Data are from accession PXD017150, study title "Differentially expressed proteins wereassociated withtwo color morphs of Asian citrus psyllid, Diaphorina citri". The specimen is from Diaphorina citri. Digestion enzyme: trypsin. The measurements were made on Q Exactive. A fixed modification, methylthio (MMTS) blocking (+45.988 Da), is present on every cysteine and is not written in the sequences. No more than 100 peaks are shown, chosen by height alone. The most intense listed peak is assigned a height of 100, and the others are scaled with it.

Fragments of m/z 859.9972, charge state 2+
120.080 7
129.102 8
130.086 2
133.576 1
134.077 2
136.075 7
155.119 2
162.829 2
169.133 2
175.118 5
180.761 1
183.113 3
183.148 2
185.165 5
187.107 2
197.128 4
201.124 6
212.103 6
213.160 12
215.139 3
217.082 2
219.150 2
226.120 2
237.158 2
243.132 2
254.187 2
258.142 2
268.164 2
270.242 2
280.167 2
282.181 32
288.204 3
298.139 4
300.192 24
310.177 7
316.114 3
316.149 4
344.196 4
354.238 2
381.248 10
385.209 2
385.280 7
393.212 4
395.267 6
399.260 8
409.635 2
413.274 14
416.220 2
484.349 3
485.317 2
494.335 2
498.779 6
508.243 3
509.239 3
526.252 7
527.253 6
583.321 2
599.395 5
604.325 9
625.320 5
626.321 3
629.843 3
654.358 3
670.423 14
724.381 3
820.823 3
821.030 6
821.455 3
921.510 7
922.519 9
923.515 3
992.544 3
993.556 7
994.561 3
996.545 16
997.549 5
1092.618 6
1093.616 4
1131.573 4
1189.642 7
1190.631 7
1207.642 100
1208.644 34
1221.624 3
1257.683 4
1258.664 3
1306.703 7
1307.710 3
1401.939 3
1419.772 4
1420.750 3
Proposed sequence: LSVLVPNPNDAPTIIR
Confidence: very strong
Modified residues: none; Elemental formula: C77H131N21O23; Explained intensity: 63%; Organism: Diaphorina citri; Precursor neutral mass: 1717.980 Da; Residues whose order the peaks leave open: L1-S2, P6-N7, P8-D10, P12-I14
Marked peaks:
1207.642,y11
1208.644,y11+i
282.181,b3-H2O
300.192,b3
996.545,y9
670.423,y6
413.274,b4
213.160,int. VL
604.325,y11^2
399.260,int. SVLV
385.280,a4
1306.703,y12
1190.631,y11-NH3
1189.642,y11-H2O
201.124,b2
395.267,b4-H2O
212.103,int. PN
498.779,y9^2
185.165,int. VL-CO
997.549,y9+i
599.395,y5
175.118,y1
197.128,int. VP
1419.772,y13
183.113,b2-H2O
1307.710,y12+i
215.139,int. TI
288.204,y2
494.335,b5-H2O
485.317,y4-NH3
187.107,int. SV
169.133,int. VP-CO